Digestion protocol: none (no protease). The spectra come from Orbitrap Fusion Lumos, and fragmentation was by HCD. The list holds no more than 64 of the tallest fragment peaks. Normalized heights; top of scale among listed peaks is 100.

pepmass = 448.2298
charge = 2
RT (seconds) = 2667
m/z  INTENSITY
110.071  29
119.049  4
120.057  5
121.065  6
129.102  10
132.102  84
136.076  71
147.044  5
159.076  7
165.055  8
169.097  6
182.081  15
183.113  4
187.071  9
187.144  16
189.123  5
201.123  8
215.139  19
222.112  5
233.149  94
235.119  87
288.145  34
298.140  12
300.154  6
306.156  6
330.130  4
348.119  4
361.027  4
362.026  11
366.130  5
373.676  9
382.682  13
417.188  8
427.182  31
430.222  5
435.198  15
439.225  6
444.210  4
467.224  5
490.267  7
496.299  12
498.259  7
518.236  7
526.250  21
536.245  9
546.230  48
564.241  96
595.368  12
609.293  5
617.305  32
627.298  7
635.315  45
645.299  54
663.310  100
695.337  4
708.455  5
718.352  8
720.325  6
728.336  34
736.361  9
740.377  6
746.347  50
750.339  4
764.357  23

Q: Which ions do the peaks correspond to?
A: y(1) 132.102, y(2) 233.149, b(2) 235.119, b(3) 306.156, b(4) 435.198, b(5) 564.241, b(6) 663.310, b(7) 764.357, b(7)++ 382.682, y(2)-H2O 215.139, y(7)-H2O 740.377, b(3)-H2O 288.145, b(4)-H2O 417.188, b(5)-H2O 546.230, b(6)-H2O 645.299, b(7)-H2O 746.347, b(7)-H2O++ 373.676, a(5) 536.245, a(6) 635.315, a(7) 736.361, prec-H2O++ 439.225, int(PA) 169.097, int(VT-H2O) 183.113, int(VT) 201.123, int(PAE) 298.140, int(AEE) 330.130, int(PAEE) 427.182, int(PAEEV) 526.250, int(PAEEVT) 627.298, Imm-H 110.071

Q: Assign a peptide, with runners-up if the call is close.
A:
1) HPAEEVTL, 99%

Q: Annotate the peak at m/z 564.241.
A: For m/z 564.241, the assignment is b(5): the first 5 residues (HPAEE), charge 1+.

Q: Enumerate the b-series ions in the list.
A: b2, b3, b4, b5, b6 and b7.